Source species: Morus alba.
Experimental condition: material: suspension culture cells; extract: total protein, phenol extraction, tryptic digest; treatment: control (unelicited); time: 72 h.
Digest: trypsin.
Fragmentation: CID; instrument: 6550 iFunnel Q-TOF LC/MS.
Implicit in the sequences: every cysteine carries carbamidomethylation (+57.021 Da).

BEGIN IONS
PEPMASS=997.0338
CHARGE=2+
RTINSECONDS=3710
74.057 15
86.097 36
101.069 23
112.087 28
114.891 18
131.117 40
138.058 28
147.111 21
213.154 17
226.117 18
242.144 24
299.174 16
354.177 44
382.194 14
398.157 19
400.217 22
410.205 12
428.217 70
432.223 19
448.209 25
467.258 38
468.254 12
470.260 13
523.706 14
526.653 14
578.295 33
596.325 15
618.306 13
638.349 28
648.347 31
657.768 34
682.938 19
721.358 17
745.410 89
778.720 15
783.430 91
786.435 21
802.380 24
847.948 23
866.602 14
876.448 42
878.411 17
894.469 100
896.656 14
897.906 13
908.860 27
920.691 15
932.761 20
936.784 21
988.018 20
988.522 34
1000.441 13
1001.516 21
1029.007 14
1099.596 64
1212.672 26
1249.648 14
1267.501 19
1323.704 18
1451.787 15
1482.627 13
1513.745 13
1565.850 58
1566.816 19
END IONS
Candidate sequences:
1) EGLQPQQLPASVPTSALEK	probable, 90%
Modified residues: none
Chemical formula: C87H145N23O30
Calculated monoisotopic mass: 1992.0528 Da
Intensity explained: 52%
Bond coverage: 6 of 18
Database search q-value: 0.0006
Peaks accounted for: {"86.10": "L/I immonium", "101.07": "Q immonium", "147.11": "y1+", "226.12": "int QP", "354.18": "int QPQ", "400.22": "a4+", "410.21": "b4-H2O+", "428.22": "b4+", "467.26": "int LQPQ", "470.26": "int PTSAL", "648.35": "y6+", "745.41": "y7+", "783.43": "y15++", "876.45": "b8-H2O+", "894.47": "b8+", "988.02": "p-H2O++", "988.52": "p-NH3++", "1099.60": "y11+", "1212.67": "y12+", "1323.70": "y13-NH3+", "1451.79": "y14-NH3+", "1565.85": "y15+"}